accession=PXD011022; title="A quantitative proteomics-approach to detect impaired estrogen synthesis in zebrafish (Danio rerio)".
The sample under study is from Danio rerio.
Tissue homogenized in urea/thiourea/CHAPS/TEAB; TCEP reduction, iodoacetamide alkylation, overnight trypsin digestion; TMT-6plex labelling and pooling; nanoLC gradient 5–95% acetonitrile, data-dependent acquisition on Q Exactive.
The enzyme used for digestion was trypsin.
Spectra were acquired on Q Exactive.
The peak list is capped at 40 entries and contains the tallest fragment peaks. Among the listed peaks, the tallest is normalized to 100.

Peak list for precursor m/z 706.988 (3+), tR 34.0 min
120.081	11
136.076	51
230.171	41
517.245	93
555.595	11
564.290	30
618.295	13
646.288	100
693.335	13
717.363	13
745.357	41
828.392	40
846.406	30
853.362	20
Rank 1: (+229.16)-DGDEVTLSGYC(+57.02)EGQGFR
P(correct): 0.90
Next best: n/a
PTMs: a TMT 6/10/11-plex tag on the N-terminus and carbamidomethylation on C11
Explained intensity: 98%
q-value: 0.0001
Protein: Fumarylacetoacetase isoform X1 (fah, A0AC58FY41)
Position in protein: 387-403
Residues whose order the peaks leave open: D1-D3, L7-Y10, G13-R17
Assignments:
- 564.290: y5
- 693.335: y6
- 853.362: y7
- 517.245: b3
- 646.288: b4
- 745.357: b5
- 846.406: b6
- 828.392: b6-H2O
- 618.295: a4
- 717.363: a5
- 120.081: Imm-F
- 136.076: Imm-Y
- 230.171: tag ion